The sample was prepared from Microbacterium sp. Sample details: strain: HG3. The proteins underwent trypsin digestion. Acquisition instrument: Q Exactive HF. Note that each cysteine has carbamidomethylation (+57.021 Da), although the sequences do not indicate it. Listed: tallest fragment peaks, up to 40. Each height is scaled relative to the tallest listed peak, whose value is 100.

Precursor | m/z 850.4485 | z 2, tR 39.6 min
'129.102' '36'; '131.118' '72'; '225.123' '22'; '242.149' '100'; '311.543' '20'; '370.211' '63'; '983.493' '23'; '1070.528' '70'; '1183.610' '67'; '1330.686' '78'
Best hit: IQQFLSQNTYMAKK (0.90)
Modifications: none
Monoisotopic mass: 1698.8763 Da
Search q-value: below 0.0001
Observed mass: 1698.882 Da
Fragment assignments: [(983.493, "y8+"), (1070.528, "y9+"), (1183.610, "y10+"), (1330.686, "y11+"), (242.149, "b2+"), (370.211, "b3+"), (129.102, "y1-H2O+"), (225.123, "b2-NH3+")]